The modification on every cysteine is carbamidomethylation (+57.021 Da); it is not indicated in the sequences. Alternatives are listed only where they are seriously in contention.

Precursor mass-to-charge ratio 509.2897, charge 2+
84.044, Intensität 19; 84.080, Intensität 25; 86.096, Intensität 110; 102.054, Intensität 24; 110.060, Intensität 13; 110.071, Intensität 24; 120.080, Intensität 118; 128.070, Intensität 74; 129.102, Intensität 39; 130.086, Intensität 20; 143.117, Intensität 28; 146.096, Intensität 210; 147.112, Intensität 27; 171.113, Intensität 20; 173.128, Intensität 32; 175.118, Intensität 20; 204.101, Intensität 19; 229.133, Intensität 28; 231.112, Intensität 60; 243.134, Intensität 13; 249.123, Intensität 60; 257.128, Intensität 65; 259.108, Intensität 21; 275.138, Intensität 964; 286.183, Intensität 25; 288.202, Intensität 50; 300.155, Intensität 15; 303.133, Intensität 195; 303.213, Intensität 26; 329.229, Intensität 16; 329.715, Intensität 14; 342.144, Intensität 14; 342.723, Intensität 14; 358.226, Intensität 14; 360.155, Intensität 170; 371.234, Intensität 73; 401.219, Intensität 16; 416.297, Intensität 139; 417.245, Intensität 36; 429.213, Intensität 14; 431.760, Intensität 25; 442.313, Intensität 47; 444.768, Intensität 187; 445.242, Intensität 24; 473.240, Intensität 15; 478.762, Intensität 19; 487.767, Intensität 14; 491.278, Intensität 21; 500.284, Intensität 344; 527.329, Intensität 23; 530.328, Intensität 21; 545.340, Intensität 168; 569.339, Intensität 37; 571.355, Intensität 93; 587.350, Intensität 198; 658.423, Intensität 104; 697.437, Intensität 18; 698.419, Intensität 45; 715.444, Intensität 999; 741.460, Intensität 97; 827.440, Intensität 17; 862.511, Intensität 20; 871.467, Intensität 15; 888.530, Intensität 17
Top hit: [+26.0157]-EFGLELRK
Estimated probability: 0.85
Alternative assignments: anything else (confidence 0.15)
Mods: an acetaldehyde adduct on the N-terminus | Monoisotopic mass: 1016.5655 Da | Intensity explained: 72% | Backbone bonds with an ion: 7 of 7 | Observed mass: 1016.565 Da | Residues whose order the peaks leave open: none
Marked peaks:
imm E-H2O 84.04
imm K-NH3 84.08
imm L/I 86.10
imm E 102.05
imm F 120.08
a1 128.07
y1-H2O 129.10
y1-NH3 130.09
internal GL-CO 143.12
y1 147.11
internal GL 171.11
internal LE 243.13
a2 275.14
y2-NH3 286.18
internal GLE 300.16
b2 303.13
y2 303.21
y5 2+ 329.72
b3-H2O 342.14
y6 2+ 358.23
b3 360.16
y3 416.30
y7 2+ 431.76
a4 445.24
b4 473.24
precursor-H2O 2+ 500.28
y4-H2O 527.33
y4 545.34
y5 658.42
y6-H2O 697.44
y6-NH3 698.42
y6 715.44
y7 862.51
b7 871.47

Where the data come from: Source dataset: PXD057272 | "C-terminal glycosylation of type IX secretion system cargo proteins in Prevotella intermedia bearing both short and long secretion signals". Sample species: Prevotella intermedia ATCC 25611 = DSM 20706. Sample conditions: strain: ATCC 25611; medium: brain-heart infusion and tryptic soy broth with hemin, vitamin K and cysteine; time: 24 h growth. Digestion protease: trypsin. MS instrument: Orbitrap Fusion Lumos.